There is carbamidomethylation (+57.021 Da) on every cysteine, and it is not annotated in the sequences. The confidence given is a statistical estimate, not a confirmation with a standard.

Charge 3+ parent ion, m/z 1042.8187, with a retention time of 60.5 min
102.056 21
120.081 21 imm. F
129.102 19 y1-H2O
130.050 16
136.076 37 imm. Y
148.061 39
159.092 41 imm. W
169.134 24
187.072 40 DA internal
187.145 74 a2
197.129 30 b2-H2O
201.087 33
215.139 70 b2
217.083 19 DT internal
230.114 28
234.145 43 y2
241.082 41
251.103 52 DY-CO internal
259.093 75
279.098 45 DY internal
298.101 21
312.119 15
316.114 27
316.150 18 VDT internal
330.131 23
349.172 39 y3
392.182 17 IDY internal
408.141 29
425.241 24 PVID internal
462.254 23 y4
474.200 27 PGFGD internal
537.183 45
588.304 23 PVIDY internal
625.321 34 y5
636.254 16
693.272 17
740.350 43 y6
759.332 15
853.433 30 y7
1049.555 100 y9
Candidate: TIVDTPGFGDAVDNSNCWQPVIDYIDSK 0.90
Mods: only the fixed ones; Calculated mass: 3125.4288 Da; Precursor error: +1.8 ppm; From protein: Septin-7 (SEPTIN7, Q16181); Organism: Homo sapiens; Observed mass: 3125.434 Da; Residues the ladder does not order: T1-I2, V3-Q19, P20-V21, S27-K28

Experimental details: The sample material stems from Homo sapiens. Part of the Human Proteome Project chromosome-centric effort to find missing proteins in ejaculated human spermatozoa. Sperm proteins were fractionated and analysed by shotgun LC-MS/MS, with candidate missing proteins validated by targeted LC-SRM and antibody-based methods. Recorded for this sample: material: ejaculated spermatozoa. Acquired with HCD fragmentation.